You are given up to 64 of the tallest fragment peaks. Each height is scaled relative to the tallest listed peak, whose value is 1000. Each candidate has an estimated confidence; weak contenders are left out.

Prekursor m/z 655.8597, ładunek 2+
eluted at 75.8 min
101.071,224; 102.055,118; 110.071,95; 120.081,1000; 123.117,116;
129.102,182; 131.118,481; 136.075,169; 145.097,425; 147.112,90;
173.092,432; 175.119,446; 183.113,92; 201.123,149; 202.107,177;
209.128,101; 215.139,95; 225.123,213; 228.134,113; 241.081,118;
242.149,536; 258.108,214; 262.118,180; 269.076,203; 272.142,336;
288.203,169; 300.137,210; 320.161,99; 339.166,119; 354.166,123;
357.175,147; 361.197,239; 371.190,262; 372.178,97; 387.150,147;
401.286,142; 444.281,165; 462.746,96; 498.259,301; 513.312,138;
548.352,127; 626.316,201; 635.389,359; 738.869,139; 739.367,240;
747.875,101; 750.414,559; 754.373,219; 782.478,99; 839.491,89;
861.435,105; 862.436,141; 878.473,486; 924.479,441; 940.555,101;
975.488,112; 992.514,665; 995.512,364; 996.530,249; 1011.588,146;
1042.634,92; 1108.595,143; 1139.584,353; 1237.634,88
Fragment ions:
ion	m/z
y1	147.112
y4	444.281
y8	782.478
y9	839.491
y10	940.555
y11	1011.588
b2	300.137
y1-18	129.102
a2	272.142
First choice: (+26.02)-C(+57.02)LATGPGIAPTVK [35%] or another sequence or form [65%]
Precursor neutral mass: 1309.705 Da

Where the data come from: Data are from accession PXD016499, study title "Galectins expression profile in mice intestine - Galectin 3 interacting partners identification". The sample was obtained from Mus musculus. Recorded for this sample: strain: C57BL/6; material: jejunum enterocytes. Proteins were cut into peptides with trypsin. Fragmentation type: HCD.